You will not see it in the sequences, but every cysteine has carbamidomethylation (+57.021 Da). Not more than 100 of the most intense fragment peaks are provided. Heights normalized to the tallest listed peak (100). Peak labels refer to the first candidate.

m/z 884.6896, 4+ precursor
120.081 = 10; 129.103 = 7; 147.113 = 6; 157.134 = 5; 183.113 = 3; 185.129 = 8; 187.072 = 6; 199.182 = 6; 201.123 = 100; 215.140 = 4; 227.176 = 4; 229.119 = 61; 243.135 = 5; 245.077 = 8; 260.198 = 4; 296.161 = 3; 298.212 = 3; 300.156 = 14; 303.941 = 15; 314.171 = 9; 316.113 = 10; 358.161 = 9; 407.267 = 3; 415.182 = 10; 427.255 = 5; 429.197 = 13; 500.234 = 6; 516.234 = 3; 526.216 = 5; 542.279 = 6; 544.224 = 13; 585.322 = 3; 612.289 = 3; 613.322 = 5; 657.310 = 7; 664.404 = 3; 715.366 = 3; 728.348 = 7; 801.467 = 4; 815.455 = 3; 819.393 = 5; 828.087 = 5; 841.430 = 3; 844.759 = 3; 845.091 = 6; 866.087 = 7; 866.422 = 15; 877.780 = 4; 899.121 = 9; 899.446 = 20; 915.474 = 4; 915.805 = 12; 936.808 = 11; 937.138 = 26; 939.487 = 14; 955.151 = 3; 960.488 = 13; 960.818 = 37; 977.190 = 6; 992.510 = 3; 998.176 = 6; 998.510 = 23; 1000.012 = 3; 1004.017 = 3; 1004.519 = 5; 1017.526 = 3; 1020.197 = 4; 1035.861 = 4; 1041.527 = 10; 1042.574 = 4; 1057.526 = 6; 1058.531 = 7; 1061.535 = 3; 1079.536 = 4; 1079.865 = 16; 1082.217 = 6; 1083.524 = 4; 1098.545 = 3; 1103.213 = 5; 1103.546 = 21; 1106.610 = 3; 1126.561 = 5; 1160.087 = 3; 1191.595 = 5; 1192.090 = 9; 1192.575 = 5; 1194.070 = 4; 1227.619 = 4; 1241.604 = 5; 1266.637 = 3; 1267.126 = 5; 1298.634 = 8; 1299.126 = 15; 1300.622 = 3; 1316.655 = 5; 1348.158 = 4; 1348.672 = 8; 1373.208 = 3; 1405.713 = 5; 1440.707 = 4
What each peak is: {"y(1)": 147.113, "y(2)": 260.198, "y(3)": 407.267, "y(6)": 664.404, "y(7)": 801.467, "y(14)++": 819.393, "y(17)++": 1004.017, "y(18)++": 1061.535, "y(20)++": 1191.595, "y(22)++": 1298.634, "y(22)+++": 866.087, "y(23)++": 1348.158, "y(23)+++": 899.121, "y(24)+++": 936.808, "y(25)+++": 960.488, "y(26)+++": 998.176, "y(28)+++": 1079.536, "y(29)+++": 1103.213, "b(2)": 229.119, "b(3)": 300.156, "b(4)": 415.182, "b(5)": 544.224, "b(6)": 657.310, "b(7)": 728.348, "b(8)": 841.430, "y(1)-H2O": 129.103, "y(22)-CH4SO++": 1266.637, "b(5)-H2O": 526.216, "a(2)": 201.123, "a(5)": 516.234, "internal-ELA-H2O": 296.161, "internal-LAL": 298.212, "internal-ELA": 314.171, "internal-ADE": 316.113, "internal-DEL": 358.161, "internal-ELAL": 427.255, "internal-LADE": 429.197, "imm(F)": 120.081, "y(22)+++ iso1": 866.422, "y(24)+++ iso1": 937.138, "y(25)+++ iso1": 960.818, "y(17)++ iso1": 1004.519, "y(20)++ iso1": 1192.090, "y(22)++ iso1": 1299.126}
Rank 1: DLADELALVDVMEDKLKGEM(+15.99)M(+15.99)DLQHGSLFLK
Posterior probability: 98%
Mods: oxidation on M20 and oxidation on M21
Elemental formula: C153H251N37O52S3
Protein match: L-lactate dehydrogenase A chain (Ldha, P06151)
Protein positions: 43-73
Neutral mass: 3534.729 Da

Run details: The sample analysed here came from Mus musculus. Recorded for this sample: genotype: wild type; health: healthy. Proteolysis: trypsin. Spectra were acquired by HCD fragmentation; the instrument was Q Exactive HF-X.